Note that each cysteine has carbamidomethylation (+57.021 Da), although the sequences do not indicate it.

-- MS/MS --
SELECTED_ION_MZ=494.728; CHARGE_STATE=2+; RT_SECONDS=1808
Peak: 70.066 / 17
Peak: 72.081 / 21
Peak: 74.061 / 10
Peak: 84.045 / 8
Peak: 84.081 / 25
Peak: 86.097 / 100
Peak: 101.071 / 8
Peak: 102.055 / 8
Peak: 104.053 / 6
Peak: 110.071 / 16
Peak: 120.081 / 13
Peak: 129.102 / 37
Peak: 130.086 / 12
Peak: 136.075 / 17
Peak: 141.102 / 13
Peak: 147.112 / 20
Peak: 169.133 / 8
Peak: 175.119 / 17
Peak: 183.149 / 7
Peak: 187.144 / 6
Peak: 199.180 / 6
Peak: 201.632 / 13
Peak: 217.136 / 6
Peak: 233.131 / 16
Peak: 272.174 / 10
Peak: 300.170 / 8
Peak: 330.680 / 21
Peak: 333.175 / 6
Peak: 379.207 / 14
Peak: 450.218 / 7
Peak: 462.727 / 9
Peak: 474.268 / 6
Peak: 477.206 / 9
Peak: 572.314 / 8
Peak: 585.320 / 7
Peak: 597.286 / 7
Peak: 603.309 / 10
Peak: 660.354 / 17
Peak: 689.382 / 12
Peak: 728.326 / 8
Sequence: M(ox)LMTYGEK
Assignment confidence: 0.90
Could also be: MLM(ox)TYGEK, probability 0.10
The site of the modification is ambiguous.
Modified residues: oxidation on M1; Chemical formula: C42H69N9O14S2; Intensity explained: 51%; Bond coverage: 4 of 7; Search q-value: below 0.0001; Protein: EF-hand domain-containing protein (100115182, K7IPE2); Residues: 171-178; Protein's organism: Nasonia vitripennis; Neutral mass: 987.441 Da; Residues whose order the peaks leave open: M1-L2, T4-Y5, G6-E7
Explained peaks for the leading candidate:
mz,ion
147.112,y1
333.175,y3
597.286,y5
728.326,y6
129.102,y1-H2O
130.086,y1-NH3
233.131,a2
462.727,p-CH4SO^2+
74.061,imm(T)
84.045,imm(E-H2O)
84.081,imm(K-NH3)
86.097,imm(L/I)
102.055,imm(E)
104.053,imm(M)
136.075,imm(Y)

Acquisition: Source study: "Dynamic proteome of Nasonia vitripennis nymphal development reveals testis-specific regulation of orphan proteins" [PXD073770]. The biological source of the sample is Nasonia vitripennis. The protein sample was treated with trypsin for digestion. The instrument used was Q Exactive HF.